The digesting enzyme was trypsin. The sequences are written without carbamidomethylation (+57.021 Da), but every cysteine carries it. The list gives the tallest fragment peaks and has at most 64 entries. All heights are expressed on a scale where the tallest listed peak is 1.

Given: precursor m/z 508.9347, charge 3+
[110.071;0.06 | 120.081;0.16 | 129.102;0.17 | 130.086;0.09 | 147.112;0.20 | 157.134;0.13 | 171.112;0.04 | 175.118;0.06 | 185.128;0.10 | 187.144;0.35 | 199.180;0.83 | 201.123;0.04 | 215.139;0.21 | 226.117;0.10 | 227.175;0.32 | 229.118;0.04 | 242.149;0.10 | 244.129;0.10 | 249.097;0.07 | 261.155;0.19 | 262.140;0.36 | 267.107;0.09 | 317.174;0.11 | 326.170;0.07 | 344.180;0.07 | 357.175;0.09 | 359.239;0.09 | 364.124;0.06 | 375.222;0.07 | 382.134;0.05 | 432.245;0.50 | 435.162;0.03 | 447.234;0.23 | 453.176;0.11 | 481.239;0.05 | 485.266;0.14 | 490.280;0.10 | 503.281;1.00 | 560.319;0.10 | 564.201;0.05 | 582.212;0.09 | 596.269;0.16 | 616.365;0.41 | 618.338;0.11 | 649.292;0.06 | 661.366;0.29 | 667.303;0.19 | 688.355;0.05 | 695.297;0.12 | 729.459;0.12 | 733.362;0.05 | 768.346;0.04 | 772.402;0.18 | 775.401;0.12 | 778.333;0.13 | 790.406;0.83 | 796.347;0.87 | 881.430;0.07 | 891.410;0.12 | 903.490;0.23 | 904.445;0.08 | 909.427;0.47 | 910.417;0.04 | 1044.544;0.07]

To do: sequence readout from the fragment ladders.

With a charge of 3+, the precursor at m/z 508.9347 amounts to 1523.782 Da as a neutral molecule.

y ions: C-terminus first, starting mass water plus a proton (19.018):
y1 147.112: +128.094 = K
y2 262.140: +115.028 = D
y3 375.222: +113.082 = L/I
y4 432.245: +57.023 = G
y5 503.281: +71.036 = A
y6 616.365: +113.084 = L/I
From the final y ion to the whole peptide (MH+): 908.42 = residues not identified by this step

b series, reading in from the N-terminus, initial value a proton (1.007):
b2 215.139: +214.132 = a gap that could be L/I + T
b3 344.180: +129.041 = E
b4 481.239: +137.059 = H
b5 596.269: +115.030 = D
b6 667.303: +71.034 = A
b7 796.347: +129.044 = E
b8 909.427: +113.080 = L/I

Combined: {214.132}EHDAELLAGLDK. These steps give only the mass of each gap. Leu and Ile weigh the same, so both are written L.

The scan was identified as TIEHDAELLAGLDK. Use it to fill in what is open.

214.132 Da is TI, whose residues add up to 214.132.
Peptide mass: 1523.783 Da (calculated).

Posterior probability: 99%
Ions assigned: 503.281 is y5, 796.347 is b7, 199.180 is internal LL-28, 432.245 is y4, 909.427 is b8, 616.365 is y6, 262.140 is y2, 187.144 is a2, 227.175 is internal LL, 215.139 is b2, 147.112 is y1, 667.303 is b6, 129.102 is y1-18, 596.269 is b5, 485.266 is y5-18, 157.134 is internal LA-28, 778.333 is b7-18, 185.128 is internal LA, 244.129 is y2-18, 242.149 is internal LAG, 357.175 is internal AGLD, 130.086 is y1-17, 267.107 is internal EH, 326.170 is b3-18, 344.180 is b3, 881.430 is a8, 375.222 is y3, 249.097 is internal EH-18, 110.071 is H immonium, 649.292 is b6-18, 364.124 is internal EHD-18, 481.239 is b4, 382.134 is internal EHD, 201.123 is internal LD-28, 171.112 is internal GL, 768.346 is a7, 229.118 is internal LD